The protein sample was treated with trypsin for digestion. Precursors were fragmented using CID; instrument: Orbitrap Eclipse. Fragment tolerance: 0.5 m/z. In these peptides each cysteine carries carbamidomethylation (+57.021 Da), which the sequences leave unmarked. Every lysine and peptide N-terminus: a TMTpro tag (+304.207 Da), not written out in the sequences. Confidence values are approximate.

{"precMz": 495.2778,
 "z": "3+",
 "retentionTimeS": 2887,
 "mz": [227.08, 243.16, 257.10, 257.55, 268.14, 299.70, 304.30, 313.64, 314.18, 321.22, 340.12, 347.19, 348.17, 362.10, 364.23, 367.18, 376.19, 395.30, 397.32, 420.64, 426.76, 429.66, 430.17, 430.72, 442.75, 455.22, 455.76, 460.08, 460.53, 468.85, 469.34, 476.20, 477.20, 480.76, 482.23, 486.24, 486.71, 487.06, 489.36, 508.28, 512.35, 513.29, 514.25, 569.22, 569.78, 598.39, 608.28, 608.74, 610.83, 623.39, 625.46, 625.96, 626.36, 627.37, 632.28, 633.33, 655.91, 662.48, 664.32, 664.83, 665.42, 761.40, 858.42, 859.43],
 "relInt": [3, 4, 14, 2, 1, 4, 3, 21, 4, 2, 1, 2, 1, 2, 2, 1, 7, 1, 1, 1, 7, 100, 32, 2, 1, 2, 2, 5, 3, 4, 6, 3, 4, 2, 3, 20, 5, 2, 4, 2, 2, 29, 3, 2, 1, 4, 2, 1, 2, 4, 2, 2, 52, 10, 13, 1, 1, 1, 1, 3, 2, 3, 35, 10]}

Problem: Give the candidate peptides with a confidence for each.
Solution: AHLPEGVETAR
Est. probability: 99%

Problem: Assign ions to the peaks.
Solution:
  347.19 y3
  476.20 y4
  632.28 y6
  761.40 y7
  858.42 y8
  429.66 y8²⁺
  486.24 y9²⁺
  376.19 b1
  513.29 b2
  257.10 b2²⁺
  626.36 b3
  313.64 b3²⁺
  426.76 b5²⁺
  455.22 b6²⁺
  598.39 a3
  514.25 b2 13C
  627.37 b3 13C
  633.33 y6 13C
  859.43 y8 13C

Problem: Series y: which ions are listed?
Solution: y3, y4, y6, y7, y8 and y9.

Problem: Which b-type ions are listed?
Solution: b1, b2, b3, b5 and b6.